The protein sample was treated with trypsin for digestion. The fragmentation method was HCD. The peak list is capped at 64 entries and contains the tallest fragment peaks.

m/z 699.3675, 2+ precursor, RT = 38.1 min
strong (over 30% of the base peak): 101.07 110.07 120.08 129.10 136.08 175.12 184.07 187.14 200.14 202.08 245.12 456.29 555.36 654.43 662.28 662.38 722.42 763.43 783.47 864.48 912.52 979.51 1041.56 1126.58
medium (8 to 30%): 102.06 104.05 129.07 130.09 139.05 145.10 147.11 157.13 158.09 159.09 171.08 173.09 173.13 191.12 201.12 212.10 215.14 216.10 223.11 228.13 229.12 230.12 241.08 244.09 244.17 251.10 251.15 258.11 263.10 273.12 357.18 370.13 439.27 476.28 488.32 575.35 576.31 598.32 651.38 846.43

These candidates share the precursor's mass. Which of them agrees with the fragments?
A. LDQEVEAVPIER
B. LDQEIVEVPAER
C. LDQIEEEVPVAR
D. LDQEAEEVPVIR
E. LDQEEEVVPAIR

Answer: E

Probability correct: 0.99
Labelled peaks: 175.12 is y1 | 456.29 is y4 | 555.36 is y5 | 654.43 is y6 | 783.47 is y7 | 912.52 is y8 | 1041.56 is y9 | 229.12 is b2 | 357.18 is b3 | 158.09 is y1-17 | 439.27 is y4-17 | 576.31 is y10-18^2 | 201.12 is a2 | 101.07 is Imm-Q | 102.06 is Imm-E